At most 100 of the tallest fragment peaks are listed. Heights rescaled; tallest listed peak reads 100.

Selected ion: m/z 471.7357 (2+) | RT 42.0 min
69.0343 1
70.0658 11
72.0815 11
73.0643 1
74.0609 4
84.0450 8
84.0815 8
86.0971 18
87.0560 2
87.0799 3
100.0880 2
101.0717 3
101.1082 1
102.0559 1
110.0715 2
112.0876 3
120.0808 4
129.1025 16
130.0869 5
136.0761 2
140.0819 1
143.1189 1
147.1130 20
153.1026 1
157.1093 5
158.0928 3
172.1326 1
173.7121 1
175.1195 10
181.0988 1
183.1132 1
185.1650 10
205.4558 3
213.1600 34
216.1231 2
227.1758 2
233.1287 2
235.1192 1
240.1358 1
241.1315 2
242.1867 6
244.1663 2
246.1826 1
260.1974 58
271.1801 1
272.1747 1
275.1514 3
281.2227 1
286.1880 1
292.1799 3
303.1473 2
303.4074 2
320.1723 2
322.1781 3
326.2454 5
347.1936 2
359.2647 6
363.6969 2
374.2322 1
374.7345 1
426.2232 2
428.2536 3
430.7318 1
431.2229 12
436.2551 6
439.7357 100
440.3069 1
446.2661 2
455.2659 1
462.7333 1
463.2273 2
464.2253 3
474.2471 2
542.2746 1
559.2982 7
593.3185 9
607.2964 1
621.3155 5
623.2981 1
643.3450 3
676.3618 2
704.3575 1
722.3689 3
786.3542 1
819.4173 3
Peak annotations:
175.1195	y1 +R
623.2981	y5
786.3542	y6 +Y
320.1723	b2 +RY
474.2471	b4 +PG
621.3155	b5 +F
157.1093	y1-H2O
158.0928	y1-NH3
559.2982	y5-CH4SO
303.1473	b2-NH3
704.3575	b6-CH4SO
292.1799	a2
593.3185	a5
439.7357	parent-CH4SO(2+)
462.7333	parent-H2O(2+)
70.0658	imm. P
112.0876	imm. R-NH3
120.0808	imm. F
136.0761	imm. Y
First choice: RYPGFM[Oxidation]R
Assignment confidence: 0.90
Alternatives: -
PTMs: oxidation on M6
Mass error: +2.9 ppm
Matched intensity: 36%
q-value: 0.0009
Protein match: Serrate RNA effector molecule homolog (SRRT, Q9BXP5)
Location: 443-449
Organism: Homo sapiens
Neutral mass: 941.457 Da
Stretches of unproven order: P3-G4

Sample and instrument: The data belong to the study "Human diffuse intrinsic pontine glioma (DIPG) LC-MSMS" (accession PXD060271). Organism(s): Homo sapiens. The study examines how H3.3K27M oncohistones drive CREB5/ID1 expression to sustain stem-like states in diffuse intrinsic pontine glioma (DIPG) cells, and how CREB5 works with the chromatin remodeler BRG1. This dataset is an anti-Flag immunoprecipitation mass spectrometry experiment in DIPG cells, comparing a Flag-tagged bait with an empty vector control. Enzyme: trypsin. Fragmentation by HCD; spectra measured on Q Exactive HF.